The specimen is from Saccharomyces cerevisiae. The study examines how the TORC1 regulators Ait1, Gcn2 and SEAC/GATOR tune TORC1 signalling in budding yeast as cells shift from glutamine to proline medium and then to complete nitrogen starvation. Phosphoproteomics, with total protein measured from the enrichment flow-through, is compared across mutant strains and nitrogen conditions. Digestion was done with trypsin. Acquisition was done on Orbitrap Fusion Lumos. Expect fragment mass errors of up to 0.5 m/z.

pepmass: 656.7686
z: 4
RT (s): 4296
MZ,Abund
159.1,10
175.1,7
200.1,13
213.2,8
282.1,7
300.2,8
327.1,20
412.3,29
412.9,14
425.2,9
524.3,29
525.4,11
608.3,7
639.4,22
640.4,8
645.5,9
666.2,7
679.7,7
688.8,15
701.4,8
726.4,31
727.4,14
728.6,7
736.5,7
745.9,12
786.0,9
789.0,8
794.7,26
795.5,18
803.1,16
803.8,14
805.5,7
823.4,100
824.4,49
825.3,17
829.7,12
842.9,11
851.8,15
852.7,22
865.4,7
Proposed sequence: DADSHSDNDHDS(+79.97)PDNVPSDVHLR [leaning, 80%] or DADSHS(+79.97)DNDHDSPDNVPSDVHLR [doubtful, 10%] or DADS(+79.97)HSDNDHDSPDNVPSDVHLR [doubtful, 5%]
Protein's organism: Saccharomyces cerevisiae
Ions assigned (best match):
y_7: 823.4
y_7+i: 824.4
y_6: 726.4
y_7²⁺: 412.3
y_4: 524.3
b_14²⁺: 794.7
y_5: 639.4
b_15-H3PO4²⁺: 803.1
b_12²⁺: 688.8
b_15²⁺: 851.8
y_6+i: 727.4
b_14-H3PO4²⁺: 745.9
b_15-H2O²⁺ or y_15-H3PO4²⁺: 842.9
y_4+i: 525.4
a_2: 159.1
y_3: 425.2
y_5+i: 640.4
y_3²⁺: 213.2
y_7-H2O: 805.5
y_1: 175.1
b_12-H2O²⁺: 679.7